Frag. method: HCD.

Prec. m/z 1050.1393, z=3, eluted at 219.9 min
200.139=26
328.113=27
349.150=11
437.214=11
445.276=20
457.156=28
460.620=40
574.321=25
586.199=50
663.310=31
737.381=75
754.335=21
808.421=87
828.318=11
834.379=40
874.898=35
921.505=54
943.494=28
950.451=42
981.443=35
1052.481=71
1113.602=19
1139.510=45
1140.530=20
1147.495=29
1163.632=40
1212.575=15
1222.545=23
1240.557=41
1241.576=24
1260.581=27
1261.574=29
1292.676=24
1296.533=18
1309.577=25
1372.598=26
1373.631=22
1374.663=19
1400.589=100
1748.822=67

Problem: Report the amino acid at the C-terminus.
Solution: K, lysine.

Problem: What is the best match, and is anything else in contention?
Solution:
  NAYAREEFASTC(+57.02)PDDEEIELAYEQVAK (prob. 0.99)

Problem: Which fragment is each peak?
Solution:
y2-H2O	200.139
internal PDD	328.113
b3	349.150
y4	445.276
internal PDDE	457.156
y5	574.321
internal PDDEE	586.199
y6	737.381
y7	808.421
b7	834.379
y8	921.505
b8	981.443
b9	1052.481
b10	1139.510
y10	1163.632
y21 2+	1222.545
b11	1240.557
y11	1292.676
a12	1372.598
b12	1400.589
y15	1748.822